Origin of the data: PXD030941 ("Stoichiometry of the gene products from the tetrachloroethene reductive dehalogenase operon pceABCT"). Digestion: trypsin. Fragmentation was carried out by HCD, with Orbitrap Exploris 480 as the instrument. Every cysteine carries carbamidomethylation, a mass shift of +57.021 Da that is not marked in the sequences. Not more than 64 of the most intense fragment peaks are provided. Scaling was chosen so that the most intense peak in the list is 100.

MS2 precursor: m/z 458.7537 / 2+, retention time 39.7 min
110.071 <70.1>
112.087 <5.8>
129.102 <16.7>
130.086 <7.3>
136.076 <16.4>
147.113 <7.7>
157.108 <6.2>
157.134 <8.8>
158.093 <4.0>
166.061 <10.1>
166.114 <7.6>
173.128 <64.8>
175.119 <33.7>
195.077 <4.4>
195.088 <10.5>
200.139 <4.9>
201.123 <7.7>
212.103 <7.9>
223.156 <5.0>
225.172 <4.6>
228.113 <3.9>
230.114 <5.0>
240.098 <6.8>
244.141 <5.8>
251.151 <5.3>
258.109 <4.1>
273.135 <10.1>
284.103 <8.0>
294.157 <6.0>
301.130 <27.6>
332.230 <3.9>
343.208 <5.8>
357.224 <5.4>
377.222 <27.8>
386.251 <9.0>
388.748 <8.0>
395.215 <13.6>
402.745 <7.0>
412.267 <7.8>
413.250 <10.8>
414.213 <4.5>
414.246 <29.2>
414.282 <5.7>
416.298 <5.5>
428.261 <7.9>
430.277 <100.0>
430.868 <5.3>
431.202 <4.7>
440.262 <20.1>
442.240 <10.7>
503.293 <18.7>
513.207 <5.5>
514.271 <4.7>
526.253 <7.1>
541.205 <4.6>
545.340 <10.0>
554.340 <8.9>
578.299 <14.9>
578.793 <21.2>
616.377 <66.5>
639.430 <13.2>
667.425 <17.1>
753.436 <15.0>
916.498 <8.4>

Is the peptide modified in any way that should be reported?
No modifications to list.

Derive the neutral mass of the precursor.
Result 915.493 Da; calc: (m/z − 1.00728) × 2.

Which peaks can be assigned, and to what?
y1 at 175.119; y4 at 503.293; y5 at 616.377; y6 at 753.436; y6(2+) at 377.222; b2 at 301.130; b3 at 414.213; y1-H2O at 157.108; y1-NH3 at 158.093; a2 at 273.135; precursor at 916.498; H immonium at 110.071; R-NH3 immonium at 112.087; Y immonium at 136.076

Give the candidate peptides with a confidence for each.
YHLISQR [0.90]

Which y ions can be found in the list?
y1, y4, y5 and y6.

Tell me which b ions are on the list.
b2 and b3.

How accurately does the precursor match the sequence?
Referenced to the computed m/z of 458.7536, the error is +0.2 ppm.

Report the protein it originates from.
inorganic diphosphatase (GQ588_13840, A0A857DK35), residues 296 to 302.